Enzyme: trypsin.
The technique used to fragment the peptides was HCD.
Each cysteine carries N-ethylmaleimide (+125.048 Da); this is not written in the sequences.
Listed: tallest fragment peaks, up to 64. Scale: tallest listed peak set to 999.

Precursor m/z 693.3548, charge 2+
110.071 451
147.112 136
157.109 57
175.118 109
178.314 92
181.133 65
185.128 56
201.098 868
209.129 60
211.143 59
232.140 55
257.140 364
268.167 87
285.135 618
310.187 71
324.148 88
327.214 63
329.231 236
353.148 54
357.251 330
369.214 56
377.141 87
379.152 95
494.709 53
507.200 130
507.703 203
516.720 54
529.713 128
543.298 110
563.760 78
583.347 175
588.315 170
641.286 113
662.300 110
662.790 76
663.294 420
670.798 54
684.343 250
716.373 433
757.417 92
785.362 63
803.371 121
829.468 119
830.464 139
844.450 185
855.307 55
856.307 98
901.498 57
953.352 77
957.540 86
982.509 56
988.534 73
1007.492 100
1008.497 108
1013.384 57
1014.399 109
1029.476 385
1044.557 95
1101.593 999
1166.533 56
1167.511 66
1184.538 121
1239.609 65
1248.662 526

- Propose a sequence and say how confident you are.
  - HFGSLSSSPEPIK (99%)

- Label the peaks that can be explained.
  110.071 imm H
147.112 y1
211.143 int(PI)
257.140 a2
285.135 b2
324.148 b3-H2O
357.251 y3
563.760 b11++
583.347 y5
684.343 precursor-H2O++
757.417 y7
785.362 b8-H2O
803.371 b8
844.450 y8
957.540 y9
1029.476 b10
1044.557 y10
1101.593 y11
1239.609 b12
1248.662 y12

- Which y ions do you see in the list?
  y1, y3, y5, y7, y8, y9, y10, y11 and y12.

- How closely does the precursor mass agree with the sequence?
  Against the calculated m/z of 693.3566, the error is -2.6 ppm.

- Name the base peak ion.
  The identity of the m/z 1101.593 peak is y11: the last 11 residues (GSLSSSPEPIK), charge 1+.

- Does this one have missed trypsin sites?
  None.